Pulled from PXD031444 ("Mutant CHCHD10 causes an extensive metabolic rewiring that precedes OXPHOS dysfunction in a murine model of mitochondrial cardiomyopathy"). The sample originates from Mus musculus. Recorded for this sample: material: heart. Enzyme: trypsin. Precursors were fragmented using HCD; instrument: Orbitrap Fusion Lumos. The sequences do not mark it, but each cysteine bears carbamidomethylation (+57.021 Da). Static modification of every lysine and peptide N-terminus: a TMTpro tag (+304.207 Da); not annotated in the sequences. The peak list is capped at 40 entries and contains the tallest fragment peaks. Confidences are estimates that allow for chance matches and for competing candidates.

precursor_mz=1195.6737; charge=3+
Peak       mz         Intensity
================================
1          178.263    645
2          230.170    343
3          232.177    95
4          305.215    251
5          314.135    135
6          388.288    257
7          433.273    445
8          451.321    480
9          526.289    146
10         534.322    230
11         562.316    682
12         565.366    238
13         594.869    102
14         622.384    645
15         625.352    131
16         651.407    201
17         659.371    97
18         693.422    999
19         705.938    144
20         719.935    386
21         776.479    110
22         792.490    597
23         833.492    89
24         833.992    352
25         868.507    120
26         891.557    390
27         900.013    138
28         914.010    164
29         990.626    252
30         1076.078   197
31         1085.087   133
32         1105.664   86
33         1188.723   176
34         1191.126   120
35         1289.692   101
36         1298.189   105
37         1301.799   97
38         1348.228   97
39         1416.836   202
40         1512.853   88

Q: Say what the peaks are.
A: 305.215 tag ion, 314.135 int TPD, 433.273 b1+, 451.321 y1+, 526.289 int PDTIV, 534.322 a2+, 562.316 b2+, 565.366 y2+, 594.869 b5++, 622.384 y3+, 625.352 int PDTIVV, 651.407 b6++, 659.371 b3+, 693.422 y4+, 719.935 b7++, 776.479 b8++, 792.490 y5+, 833.992 b9++, 891.557 y6+, 914.010 b10++, 990.626 y7+, 1076.078 b14-H2O++, 1085.087 b14++, 1188.723 b5+, 1191.126 b16++, 1298.189 b18++, 1301.799 b6+, 1416.836 y11+

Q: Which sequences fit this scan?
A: QEPPKIHLDCPGSTPDTIVVVAGNK
Assignment confidence: high